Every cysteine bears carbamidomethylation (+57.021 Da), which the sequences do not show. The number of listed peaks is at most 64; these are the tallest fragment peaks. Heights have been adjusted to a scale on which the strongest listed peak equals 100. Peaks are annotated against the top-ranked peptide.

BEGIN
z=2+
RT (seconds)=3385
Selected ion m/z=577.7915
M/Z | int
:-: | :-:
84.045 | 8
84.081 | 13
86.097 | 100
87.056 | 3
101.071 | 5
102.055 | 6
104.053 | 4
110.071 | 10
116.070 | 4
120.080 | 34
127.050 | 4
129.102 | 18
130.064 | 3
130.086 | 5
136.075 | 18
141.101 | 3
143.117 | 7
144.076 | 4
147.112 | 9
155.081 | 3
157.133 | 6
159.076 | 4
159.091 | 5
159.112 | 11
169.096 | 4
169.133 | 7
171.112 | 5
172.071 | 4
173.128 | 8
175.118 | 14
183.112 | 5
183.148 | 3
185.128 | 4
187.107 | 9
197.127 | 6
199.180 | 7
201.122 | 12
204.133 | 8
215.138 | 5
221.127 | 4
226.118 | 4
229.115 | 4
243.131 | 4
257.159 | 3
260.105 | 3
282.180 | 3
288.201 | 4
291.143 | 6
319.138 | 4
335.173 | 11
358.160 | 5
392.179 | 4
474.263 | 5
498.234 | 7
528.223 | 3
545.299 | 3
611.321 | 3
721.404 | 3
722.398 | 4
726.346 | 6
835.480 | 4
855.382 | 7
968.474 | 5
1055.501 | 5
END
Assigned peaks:
immonium E-H2O 84.045
immonium K-NH3 84.081
immonium L/I 86.097
immonium E 102.055
immonium M 104.053
y1-H2O 129.102
y1-NH3 130.086
immonium Y 136.075
y1 147.112
a2 159.112
b2-H2O 169.096
internal-SL-CO 173.128
internal-SL-H2O 183.112
b2 187.107
internal-SL 201.122
y2 204.133
internal-LE-CO 215.138
internal-DL 229.115
internal-LE 243.131
b3-H2O 282.180
y3 335.173
internal-LED 358.160
internal-DLY 392.179
y4 498.234
y5 611.321
y6 726.346
y7 855.382
y8 968.474
y9 1055.501
Best candidate: VSLEDLYMGK (confidence 0.99)
PTMs: none
Elemental formula: C51H83N11O17S
Cleavages seen: 9 of 9
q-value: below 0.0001
Protein: J domain-containing protein (PHATRDRAFT_38015, B7G4P7)
Residues: 122-131
Protein's organism: Phaeodactylum tricornutum

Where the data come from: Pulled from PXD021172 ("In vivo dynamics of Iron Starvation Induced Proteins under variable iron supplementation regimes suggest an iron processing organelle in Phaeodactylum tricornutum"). The sample was sourced from Phaeodactylum tricornutum. Recorded for this sample: material: cells. enzyme=trypsin. Tandem mass spectra were obtained on Q Exactive Plus.